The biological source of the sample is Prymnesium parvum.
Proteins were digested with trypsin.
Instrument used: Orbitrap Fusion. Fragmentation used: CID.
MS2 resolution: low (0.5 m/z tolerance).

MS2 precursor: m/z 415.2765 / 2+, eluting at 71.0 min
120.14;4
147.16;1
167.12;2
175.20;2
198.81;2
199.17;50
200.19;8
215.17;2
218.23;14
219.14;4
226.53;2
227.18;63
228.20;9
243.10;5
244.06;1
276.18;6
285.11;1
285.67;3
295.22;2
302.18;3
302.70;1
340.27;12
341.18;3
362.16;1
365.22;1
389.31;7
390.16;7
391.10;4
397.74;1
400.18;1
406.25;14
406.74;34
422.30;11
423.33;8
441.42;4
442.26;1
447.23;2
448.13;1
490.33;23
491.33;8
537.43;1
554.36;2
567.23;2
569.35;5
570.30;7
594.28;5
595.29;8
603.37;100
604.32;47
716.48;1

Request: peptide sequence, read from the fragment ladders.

At charge 2+, a precursor m/z of 415.2765 gives a neutral mass of 828.538 Da.

With water plus a proton (19.018) as the starting point, the y ladder from the C-terminus reads:
y2 276.18: +257.16 = a gap (could be A + W, or C(+57.02) + P, or E + K/Q, or R + T, in either order)
y3 389.31: +113.13 = L/I
y4 490.33: +101.02 = T
y5 603.37: +113.04 = L/I
Taking the last y ion from MH+ leaves 226.18 = a gap (could be E + P, or L/I + L/I, in either order)

b ladder (N-terminus first), start = proton (1.007):
b2 227.18: +226.17 = a gap (could be E + P, or L/I + L/I, in either order)
b3 340.27: +113.09 = L/I
b4 441.42: +101.15 = T
b5 554.36: +112.94 = L/I
Spacing between the final b ion and MH+ minus water: 257.18 = a gap (could be A + W, or C(+57.02) + P, or E + K/Q, or R + T, in either order)

Reading, N- to C-terminus: <gap 226.17>LTL<gap 257.16> (unresolved stretches are given as masses). I and L are not distinguished.

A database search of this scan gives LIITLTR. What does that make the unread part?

The gap of 226.17 is LI, calculated 226.168.
The gap of 257.16 is TR, calculated 257.149.
Whole peptide: calculated 828.543 Da, measured 828.538.

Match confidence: 0.99
Annotation:
m/z 276.18: y2+ +TR
m/z 389.31: y3+ +L
m/z 490.33: y4+ +T
m/z 603.37: y5+ +I
m/z 302.18: y5++
m/z 227.18: b2+ +LI
m/z 340.27: b3+ +I
m/z 441.42: b4+ +T
m/z 554.36: b5+ +L
m/z 199.17: a2+
m/z 406.74: prec-H2O++
m/z 442.26: b4+ 13C
m/z 491.33: y4+ 13C
m/z 604.32: y5+ 13C